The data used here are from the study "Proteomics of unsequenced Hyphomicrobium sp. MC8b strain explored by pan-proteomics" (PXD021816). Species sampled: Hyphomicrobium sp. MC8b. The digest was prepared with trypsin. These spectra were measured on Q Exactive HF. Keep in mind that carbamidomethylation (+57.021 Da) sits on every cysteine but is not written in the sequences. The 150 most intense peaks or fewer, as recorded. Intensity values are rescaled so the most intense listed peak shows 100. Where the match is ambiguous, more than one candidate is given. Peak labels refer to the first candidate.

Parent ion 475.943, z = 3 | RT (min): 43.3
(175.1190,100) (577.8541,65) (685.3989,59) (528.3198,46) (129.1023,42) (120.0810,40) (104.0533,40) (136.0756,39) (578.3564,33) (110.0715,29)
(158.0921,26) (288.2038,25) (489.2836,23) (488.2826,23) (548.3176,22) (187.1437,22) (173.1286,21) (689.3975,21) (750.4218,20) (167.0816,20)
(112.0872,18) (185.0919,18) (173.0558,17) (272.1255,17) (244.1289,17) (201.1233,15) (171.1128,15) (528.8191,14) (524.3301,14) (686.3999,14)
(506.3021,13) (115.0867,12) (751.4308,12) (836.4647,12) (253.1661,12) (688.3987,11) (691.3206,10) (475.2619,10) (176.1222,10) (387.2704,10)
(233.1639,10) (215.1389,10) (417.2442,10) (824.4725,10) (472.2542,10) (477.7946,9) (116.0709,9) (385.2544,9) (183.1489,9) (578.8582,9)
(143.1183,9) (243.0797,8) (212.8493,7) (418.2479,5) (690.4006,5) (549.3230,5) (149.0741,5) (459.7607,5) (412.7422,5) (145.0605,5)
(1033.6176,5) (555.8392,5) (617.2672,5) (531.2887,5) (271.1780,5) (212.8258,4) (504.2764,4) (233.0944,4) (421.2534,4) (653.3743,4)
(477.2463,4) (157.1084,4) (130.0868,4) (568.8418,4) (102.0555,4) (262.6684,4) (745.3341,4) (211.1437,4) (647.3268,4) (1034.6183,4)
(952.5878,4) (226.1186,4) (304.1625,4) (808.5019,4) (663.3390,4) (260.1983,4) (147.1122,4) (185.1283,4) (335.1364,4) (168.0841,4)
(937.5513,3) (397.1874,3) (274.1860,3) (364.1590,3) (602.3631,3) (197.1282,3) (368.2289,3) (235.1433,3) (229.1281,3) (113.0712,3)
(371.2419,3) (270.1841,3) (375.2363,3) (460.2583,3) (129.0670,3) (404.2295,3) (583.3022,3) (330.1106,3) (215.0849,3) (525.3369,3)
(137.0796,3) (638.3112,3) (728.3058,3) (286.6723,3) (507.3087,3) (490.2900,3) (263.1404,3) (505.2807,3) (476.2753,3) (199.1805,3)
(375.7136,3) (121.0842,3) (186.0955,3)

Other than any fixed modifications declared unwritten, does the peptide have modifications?
No, nothing to report.

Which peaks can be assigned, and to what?
112.0872 immonium R-NH3, 145.0605 a2, 157.1084 y1-H2O, 158.0921 y1-NH3, 173.0558 b2, 175.1190 y1, 176.1222 y1 isotope, 229.1281 y2-NH3, 244.1289 a3, 272.1255 b3, 371.2419 internal-TIR, 404.2295 y4, 412.7422 y8-NH3^2+, 421.2534 y8^2+, 477.7946 y9^2+, 528.3198 y10^2+, 528.8191 y10^2+ isotope, 577.8541 y11^2+, 578.3564 y11^2+ isotope, 578.8582 y11^2+ 2nd isotope, 685.3989 y7, 686.3999 y7 isotope, 824.4725 y8-NH3, 937.5513 y9-NH3

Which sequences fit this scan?
DGVVTIRPIAGTAR (0.99)

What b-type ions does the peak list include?
b2 and b3.

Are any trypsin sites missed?
No missed sites.

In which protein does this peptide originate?
Anthranilate synthase component 1 (trpE, N0B4N3, Hyphomicrobium denitrificans), residues 320 to 333.